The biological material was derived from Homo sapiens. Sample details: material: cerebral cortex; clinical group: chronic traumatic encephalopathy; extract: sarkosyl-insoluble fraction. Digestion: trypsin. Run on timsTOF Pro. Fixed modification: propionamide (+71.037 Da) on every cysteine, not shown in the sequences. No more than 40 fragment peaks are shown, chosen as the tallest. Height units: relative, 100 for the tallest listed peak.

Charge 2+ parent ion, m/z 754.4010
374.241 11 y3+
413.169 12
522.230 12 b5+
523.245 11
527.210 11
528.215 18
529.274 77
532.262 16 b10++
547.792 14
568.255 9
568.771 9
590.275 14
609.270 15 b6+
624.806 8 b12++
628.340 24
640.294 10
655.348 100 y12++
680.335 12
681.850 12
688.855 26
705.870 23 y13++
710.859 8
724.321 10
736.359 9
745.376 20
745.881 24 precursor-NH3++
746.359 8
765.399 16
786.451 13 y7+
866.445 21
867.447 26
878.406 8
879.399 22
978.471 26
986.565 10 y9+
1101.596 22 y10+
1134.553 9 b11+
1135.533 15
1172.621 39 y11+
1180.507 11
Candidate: PTHADSLNNLANIK
Assignment confidence: confident
Chemical formula: C64H106N20O22
Calculated monoisotopic mass: 1506.7791 Da
Precursor mass error: +5.6 ppm
Explained intensity: 40%
Bond coverage: 10 of 13
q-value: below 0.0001
Protein match: UDP-N-acetylglucosamine--peptide N-acetylglucosaminyltransferase 110 kDa subunit (OGT, O15294)
Termini: one end was not made by the enzyme
Residues the ladder does not order: N8-L10, I13-K14